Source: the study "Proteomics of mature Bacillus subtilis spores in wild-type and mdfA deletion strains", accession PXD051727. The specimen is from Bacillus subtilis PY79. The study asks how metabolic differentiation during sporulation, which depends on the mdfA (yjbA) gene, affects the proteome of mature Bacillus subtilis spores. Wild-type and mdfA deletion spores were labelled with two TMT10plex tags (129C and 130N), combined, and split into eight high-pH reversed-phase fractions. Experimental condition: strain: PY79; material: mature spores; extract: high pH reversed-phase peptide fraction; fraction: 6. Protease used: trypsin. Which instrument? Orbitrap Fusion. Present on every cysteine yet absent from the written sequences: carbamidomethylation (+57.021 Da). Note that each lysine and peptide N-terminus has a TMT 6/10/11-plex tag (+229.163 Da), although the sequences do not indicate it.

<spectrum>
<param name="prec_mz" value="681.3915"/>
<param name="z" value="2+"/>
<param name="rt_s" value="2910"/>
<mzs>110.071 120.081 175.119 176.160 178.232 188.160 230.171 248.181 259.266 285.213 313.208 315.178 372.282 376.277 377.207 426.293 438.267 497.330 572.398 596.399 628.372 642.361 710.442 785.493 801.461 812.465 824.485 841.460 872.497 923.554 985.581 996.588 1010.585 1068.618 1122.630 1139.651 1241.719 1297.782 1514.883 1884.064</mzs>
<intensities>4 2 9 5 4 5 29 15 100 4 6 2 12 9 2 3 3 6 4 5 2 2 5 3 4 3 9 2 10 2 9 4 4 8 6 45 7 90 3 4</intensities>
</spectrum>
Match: M(ox)IAVNNVSLR, probable, 90%
PTMs: oxidation on M1
Calculated monoisotopic mass: 1360.7700 Da
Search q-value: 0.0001
Protein match: Uncharacterized ABC transporter ATP-binding protein YkpA (ykpA, O31716)
Location: 1-10
Stretches of unproven order: V4-L9
Peak assignments: y1 = 175.119; whole tag = 230.171; b1 = 377.207; b2-CH4SO = 426.293; b3-CH4SO = 497.330; b4-CH4SO = 596.399; b5-CH4SO = 710.442; y7 = 801.461; b6-CH4SO = 824.485; y8 = 872.497; b7-CH4SO = 923.554; y9 = 985.581; b8-CH4SO = 1010.585